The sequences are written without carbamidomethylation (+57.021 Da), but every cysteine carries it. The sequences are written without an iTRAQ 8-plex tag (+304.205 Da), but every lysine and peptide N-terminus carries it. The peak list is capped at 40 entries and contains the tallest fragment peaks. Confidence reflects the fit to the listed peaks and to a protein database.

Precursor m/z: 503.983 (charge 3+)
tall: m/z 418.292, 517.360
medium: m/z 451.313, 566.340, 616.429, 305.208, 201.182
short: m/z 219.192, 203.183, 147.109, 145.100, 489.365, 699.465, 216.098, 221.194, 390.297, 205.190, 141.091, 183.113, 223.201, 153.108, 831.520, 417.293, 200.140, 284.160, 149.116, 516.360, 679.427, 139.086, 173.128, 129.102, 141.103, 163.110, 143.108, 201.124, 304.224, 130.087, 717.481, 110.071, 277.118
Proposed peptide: LVVTNLDK, 0.99
Modifications: only the fixed ones | Elemental formula: C54[13C]14H120N16[15N]2O19 | Calculated mass: 1508.9388 Da | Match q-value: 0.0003
Labelled peaks:
- 418.29: b1
- 517.36: b2
- 451.31: y1
- 566.34: y2
- 616.43: b3
- 305.21: whole tag
- 489.37: a2
- 699.47: b4-H2O
- 216.10: internal TN
- 390.30: a1
- 831.52: b5
- 679.43: y3
- 717.48: b4

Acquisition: organism=Capra hircus. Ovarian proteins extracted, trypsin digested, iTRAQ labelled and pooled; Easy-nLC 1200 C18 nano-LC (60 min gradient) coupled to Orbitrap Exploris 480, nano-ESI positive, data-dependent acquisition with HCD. enzyme=trypsin.